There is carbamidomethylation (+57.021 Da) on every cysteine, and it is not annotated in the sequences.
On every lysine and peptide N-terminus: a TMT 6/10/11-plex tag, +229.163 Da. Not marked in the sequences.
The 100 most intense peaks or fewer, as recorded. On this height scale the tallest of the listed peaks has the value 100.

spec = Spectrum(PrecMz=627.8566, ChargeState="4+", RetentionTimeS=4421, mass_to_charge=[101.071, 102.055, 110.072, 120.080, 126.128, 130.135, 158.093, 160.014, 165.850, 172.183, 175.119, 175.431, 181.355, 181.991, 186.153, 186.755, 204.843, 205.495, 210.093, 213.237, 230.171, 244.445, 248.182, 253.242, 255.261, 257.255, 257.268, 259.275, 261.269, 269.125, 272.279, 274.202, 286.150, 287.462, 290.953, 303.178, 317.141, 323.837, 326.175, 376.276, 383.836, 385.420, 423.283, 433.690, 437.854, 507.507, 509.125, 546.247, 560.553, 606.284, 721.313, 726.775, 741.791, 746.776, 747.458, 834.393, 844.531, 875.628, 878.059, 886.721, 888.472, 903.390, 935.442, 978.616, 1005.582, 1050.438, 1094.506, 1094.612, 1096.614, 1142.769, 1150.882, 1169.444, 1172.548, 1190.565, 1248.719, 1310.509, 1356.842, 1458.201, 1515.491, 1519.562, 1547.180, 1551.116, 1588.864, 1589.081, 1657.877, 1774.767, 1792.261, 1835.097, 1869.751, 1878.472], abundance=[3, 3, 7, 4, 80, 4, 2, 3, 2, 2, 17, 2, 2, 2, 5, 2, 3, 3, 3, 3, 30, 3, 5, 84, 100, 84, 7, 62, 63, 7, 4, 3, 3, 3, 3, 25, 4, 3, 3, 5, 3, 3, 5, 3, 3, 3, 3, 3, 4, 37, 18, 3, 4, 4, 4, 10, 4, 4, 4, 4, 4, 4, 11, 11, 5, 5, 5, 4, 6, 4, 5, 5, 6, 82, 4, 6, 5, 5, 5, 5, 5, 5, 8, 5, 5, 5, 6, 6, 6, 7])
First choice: KCITKPGTTLDSSEQR
How sure: 99%
Formula: C98[13C]12H189N26[15N]3O34S; Cleavages seen: 8 of 15; Organism: Mytilus galloprovincialis; Order not fixed by the main ion series: K1-C2, I3-K5, P6-T8, S12-E14
Labelled peaks:
1190.565,y11+
126.128,tag reporter
606.284,y5+
230.171,tag ion
303.178,y2+
721.313,y6+
175.119,y1+
935.442,y8+
834.393,y7+
1172.548,y11-H2O+
130.135,tag reporter
1094.612,b14-H2O++
747.458,b2+
101.071,immonium Q
102.055,immonium E
286.150,y2-NH3+
158.093,y1-NH3+

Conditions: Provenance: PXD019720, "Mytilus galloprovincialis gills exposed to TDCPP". This sample is of Mytilus galloprovincialis origin. The protein sample was treated with trypsin for digestion. The mass spectrometer used for acquisition was LTQ Orbitrap Elite.